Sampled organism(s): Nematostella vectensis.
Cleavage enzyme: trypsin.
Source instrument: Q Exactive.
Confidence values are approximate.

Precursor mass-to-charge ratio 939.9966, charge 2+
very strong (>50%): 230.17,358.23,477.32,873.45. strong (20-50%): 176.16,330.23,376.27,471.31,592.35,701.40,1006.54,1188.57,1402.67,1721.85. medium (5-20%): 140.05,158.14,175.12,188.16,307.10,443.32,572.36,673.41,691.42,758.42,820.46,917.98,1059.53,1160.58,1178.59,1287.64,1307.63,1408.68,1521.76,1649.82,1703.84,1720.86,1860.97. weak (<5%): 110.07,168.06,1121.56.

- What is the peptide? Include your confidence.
  [TMT6plex]-QLTEGDWEVDTK[TMT6plex]
Match confidence: very high

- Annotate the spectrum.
  376.27	y1 +K[TMT6plex]
477.32	y2 +T
592.35	y3 +D
691.42	y4 +V
820.46	y5 +E
1006.54	y6 +W
1121.56	y7 +D
1178.59	y8 +G
1307.63	y9 +E
1408.68	y10 +T
1521.76	y11 +L
358.23	b1 +[TMT6plex]-Q
471.31	b2 +L
572.36	b3 +T
701.40	b4 +E
758.42	b5 +G
873.45	b6 +D
1059.53	b7 +W
1188.57	b8 +E
1287.64	b9 +V
1402.67	b10 +D
673.41	y4-H2O
1160.58	y8-H2O
330.23	a1
443.32	a2
230.17	cleaved tag

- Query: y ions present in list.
  y1, y2, y3, y4, y5, y6, y7, y8, y9, y10 and y11.

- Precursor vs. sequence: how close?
  Compared with the calculated m/z (939.9961), the error amounts to +0.5 ppm.

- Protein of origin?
  Dipeptidyl peptidase 9 (NEMVEDRAFT_v1g161332, A7RPQ4), residues 470 to 481 (shared; other genes: 1).